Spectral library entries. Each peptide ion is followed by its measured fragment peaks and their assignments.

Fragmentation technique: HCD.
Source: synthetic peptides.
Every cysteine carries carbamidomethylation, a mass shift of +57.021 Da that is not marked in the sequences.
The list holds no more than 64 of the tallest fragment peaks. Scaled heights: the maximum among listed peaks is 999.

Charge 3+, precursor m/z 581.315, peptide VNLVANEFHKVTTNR
{110.0713, 208} [Imm-H]
{120.0809, 59} [Imm-F]
{127.0866, 58}
{129.1022, 128}
{143.1179, 41} [int VA-CO]
{159.0916, 44}
{169.0970, 196}
{171.1127, 38} [int VA]
{175.1189, 149} [y1]
{183.1127, 57}
{185.1648, 160} [int LV-CO]
{186.0871, 129} [int AN]
{186.1236, 124} [a2]
{197.0919, 241} [b2-NH3]
{200.1391, 263} [int NL-CO]
{213.1596, 84} [int LV]
{214.1183, 999} [b2]
{228.1340, 144} [int NL]
{244.0925, 99} [int NE]
{257.1395, 45}
{266.1609, 138} [int HK]
{272.1353, 36} [y2-NH3]
{282.1808, 296}
{285.1285, 93}
{289.1609, 42} [y2]
{298.1038, 51}
{310.1743, 62} [b3-NH3]
{315.1297, 190} [int ANE]
{327.2024, 276} [b3]
{381.2498, 195}
{390.2085, 84} [y3]
{391.1609, 44} [int NEF]
{414.1939, 58}
{428.2431, 237} [y7(2+)]
{491.2567, 422} [y4]
{501.7781, 146} [y8(2+)]
{557.2928, 76} [y9-H2O(2+)]
{566.2984, 73} [y9(2+)]
{571.2635, 82}
{573.3024, 38} [y5-NH3]
{590.3252, 647} [y5]
{599.2555, 70}
{614.8083, 82} [y10-NH3(2+)]
{623.3210, 201} [y10(2+)]
{641.3296, 36}
{649.8355, 44} [y11-H2O(2+)]
{650.3266, 115} [y11-NH3(2+)]
{658.8383, 633} [y11(2+)]
{699.8602, 52} [y12-NH3(2+)]
{700.3732, 41}
{701.3935, 52} [y6-NH3]
{708.3727, 317} [y12(2+)]
{718.4201, 660} [y6]
{727.3527, 75}
{756.4073, 35} [y13-NH3(2+)]
{764.9153, 119} [y13(2+)]
{821.9353, 42} [y14(2+)]
{826.4196, 66}
{838.4539, 49} [y7-NH3]
{855.4789, 486} [y7]
{1002.5468, 218} [y8]
{1131.5897, 79} [y9]
{1245.6277, 79} [y10]
{1316.6678, 110} [y11]
Reliability: 99%

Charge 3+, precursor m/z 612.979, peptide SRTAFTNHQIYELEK
{110.0714, 644} [Imm-H]
{120.0808, 184} [Imm-F]
{129.1022, 726} [y1-H2O]
{130.0862, 369} [y1-NH3]
{136.0757, 234} [Imm-Y]
{147.1128, 510} [y1]
{175.1190, 134}
{215.1378, 80}
{240.1342, 154}
{258.1445, 343} [y2-H2O]
{276.1551, 185} [y2]
{293.1120, 111} [int YE]
{389.2400, 196} [y3]
{406.1954, 137} [int IYE]
{435.7159, 125}
{444.2269, 212}
{449.7133, 78} [b8-NH3(2+)]
{458.2253, 462} [b8(2+)]
{466.7379, 499}
{473.7373, 121}
{499.7439, 79}
{504.7641, 88}
{508.2574, 232}
{513.2544, 105} [b9-H2O(2+)]
{513.7404, 318} [b9-NH3(2+)]
{518.2789, 80} [y4]
{518.7718, 83}
{519.2773, 92} [int IYEL]
{522.2544, 999} [b9(2+)]
{530.2780, 108} [y8(2+)]
{556.2846, 92}
{563.2920, 126} [b5]
{564.8005, 126}
{570.2803, 197} [b10-NH3(2+)]
{570.7900, 106}
{578.7963, 537} [b10(2+)]
{595.2880, 84}
{601.6295, 124}
{606.9723, 122} [prec-H2O(3+)]
{607.3033, 499} [prec-NH3(3+)]
{620.3162, 77}
{646.3342, 153} [b6-H2O]
{651.8143, 129} [b11-NH3(2+)]
{660.3284, 260} [b11(2+)]
{664.3440, 123} [b6]
{681.3491, 390} [y5]
{716.3368, 245} [b12-NH3(2+)]
{724.8486, 538} [b12(2+)]
{750.3917, 128} [a7]
{751.3843, 80}
{758.3732, 88}
{758.8781, 91}
{773.3811, 98}
{778.3843, 805} [b7]
{781.3849, 91} [b13(2+)]
{782.3985, 82}
{794.4295, 333} [y6]
{815.4224, 90}
{887.4482, 96} [a8]
{898.4276, 81}
{905.4578, 139} [y7-NH3]
{915.4428, 228} [b8]
{922.4905, 207} [y7]
{1036.5295, 92}
Reliability: 99%

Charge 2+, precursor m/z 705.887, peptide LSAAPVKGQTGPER
{129.1023, 138}
{159.0751, 18} [int SA]
{169.1328, 25} [int PV-CO]
{173.1280, 34} [a2]
{175.1192, 65} [y1]
{183.1120, 32} [b2-H2O]
{197.1269, 34} [int PV]
{201.1229, 70} [b2]
{227.1398, 19}
{230.1151, 63} [int QT]
{236.0680, 34}
{249.1588, 31}
{254.1495, 303} [b3-H2O]
{272.1600, 277} [b3]
{298.1764, 22}
{315.2018, 109} [a4]
{325.1836, 24} [b4-H2O]
{325.2225, 124} [int PVK]
{343.1537, 20}
{343.1971, 219} [b4]
{397.2427, 23}
{401.2133, 23} [y3]
{436.7336, 88} [y8(2+)]
{440.2487, 22} [b5]
{458.2363, 43} [y4]
{521.3129, 24} [b6-H2O]
{525.7828, 20} [y10-H2O(2+)]
{534.7926, 900} [y10(2+)]
{539.3182, 53} [b6]
{559.2745, 72}
{570.3107, 307} [y11(2+)]
{605.8312, 254} [y12(2+)]
{640.3408, 22} [y13-H2O(2+)]
{649.3470, 263} [y13(2+)]
{650.2792, 18}
{652.2925, 21}
{652.7960, 21}
{667.4146, 31} [b7]
{673.3386, 30}
{676.3061, 19}
{683.8702, 27}
{687.3304, 41}
{688.3674, 31}
{696.2989, 46}
{696.8931, 208}
{697.3926, 219}
{697.8728, 33}
{724.4325, 25} [b8]
{744.2089, 20}
{744.3630, 455} [y7]
{852.5004, 23} [b9]
{872.4550, 238} [y8]
{936.4174, 38}
{954.5164, 18}
{971.5278, 74} [y9]
{1007.4579, 43}
{1010.5425, 23}
{1051.5442, 31} [y10-NH3]
{1068.5787, 999} [y10]
{1135.5151, 36}
{1139.6191, 61} [y11]
{1176.4888, 18}
{1210.6519, 36} [y12]
{1236.6584, 40} [b13]
Reliability: 99%

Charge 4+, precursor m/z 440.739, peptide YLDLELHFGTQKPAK
{110.0713, 202} [Imm-H]
{119.0491, 83}
{120.0808, 74} [Imm-F]
{129.1022, 242} [y1-H2O]
{130.0863, 53} [y1-NH3]
{136.0757, 999} [Imm-Y]
{141.1022, 64} [int PA-CO]
{147.0438, 38}
{147.1128, 98} [y1]
{156.1015, 24}
{157.1333, 22}
{166.0609, 23}
{169.0972, 35} [int PA]
{175.1189, 19}
{183.1126, 72}
{187.1077, 30}
{197.1287, 20}
{200.1393, 17} [y2-H2O]
{201.1231, 447} [y2-NH3]
{215.1387, 46} [int LE-CO]
{218.1499, 71} [y2]
{223.1550, 31} [int LH-CO]
{229.1180, 107} [int LD]
{230.1133, 24} [int TQ]
{234.1235, 27}
{239.1500, 24}
{240.1334, 54}
{243.1336, 33} [int LE]
{249.1594, 215} [a2]
{251.1496, 89} [int LH]
{257.1367, 38} [int HF-CO]
{269.1243, 29} [int GTQ-H2O]
{277.1515, 17} [b2]
{285.1339, 60} [int HF]
{287.1341, 17} [int GTQ]
{297.1913, 33} [y3-H2O]
{315.2021, 232} [y3]
{358.1602, 54} [int DLE]
{362.1810, 60} [int ELH-H2O]
{380.1915, 95} [int ELH]
{392.1804, 16} [b3]
{398.2201, 23} [int LHF]
{416.1908, 23}
{434.2015, 26} [int FGTQ]
{443.2970, 48} [y4]
{489.2770, 22}
{498.2733, 25} [y9-H2O(2+)]
{499.2688, 19}
{507.2800, 103} [y9(2+)]
{527.2612, 25} [int ELHF]
{562.2976, 33}
{563.8177, 21} [y10(2+)]
{564.3276, 17}
{571.2637, 20}
{580.3075, 20}
{608.3062, 30}
{619.3376, 25} [y11-H2O(2+)]
{628.3407, 25} [y11(2+)]
{699.3567, 35}
{729.4236, 105} [y7]
{858.4877, 16} [y8-H2O]
{876.4916, 118} [y8]
{893.4757, 17}
{1013.5537, 32} [y9]
Reliability: 99%

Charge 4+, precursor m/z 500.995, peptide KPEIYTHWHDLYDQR
{110.0714, 168} [Imm-H]
{115.0866, 180}
{120.0808, 689}
{129.1024, 311}
{136.0757, 457} [Imm-Y]
{143.0815, 143}
{147.1128, 76}
{159.0909, 74} [Imm-W]
{175.1195, 112} [y1]
{199.1074, 178} [int PE-CO]
{201.1230, 119}
{207.1127, 97}
{215.1390, 78}
{217.0794, 103}
{227.1025, 288} [int PE]
{235.1073, 95}
{253.0932, 88} [int HD]
{286.1501, 87} [y2-NH3]
{303.1771, 999} [y2]
{324.1436, 91} [int HW]
{325.1881, 83}
{330.1650, 94}
{340.1874, 101} [int PEI]
{346.1382, 65}
{364.1501, 62}
{398.2463, 247}
{418.2037, 383} [y3]
{430.8675, 127}
{436.5408, 142} [b10(3+)]
{441.7607, 241}
{468.2827, 78} [b4]
{471.3039, 446}
{473.7220, 92} [y7(2+)]
{498.3033, 119}
{562.8255, 119}
{566.7643, 64} [y8(2+)]
{581.2662, 589} [y4]
{590.2640, 217}
{591.2565, 61}
{597.3226, 69}
{599.3638, 179}
{606.3410, 372}
{612.8657, 132}
{613.3754, 62}
{624.9581, 154} [y14(3+)]
{631.3435, 62} [b5]
{635.2930, 110} [y9(2+)]
{637.3145, 66}
{645.8009, 219} [b10-NH3(2+)]
{654.3084, 379} [b10(2+)]
{677.8504, 65}
{679.8752, 140}
{685.8113, 107} [y10(2+)]
{694.3517, 203} [y5]
{710.8583, 72} [b11(2+)]
{758.3618, 66}
{767.3458, 117} [y11(2+)]
{795.4826, 493}
{809.3790, 163} [y6]
{823.8887, 140} [y12(2+)]
{882.5142, 214}
{888.4114, 137} [y13(2+)]
{946.4355, 154} [y7]
{1132.5120, 105} [y8]
Reliability: 99%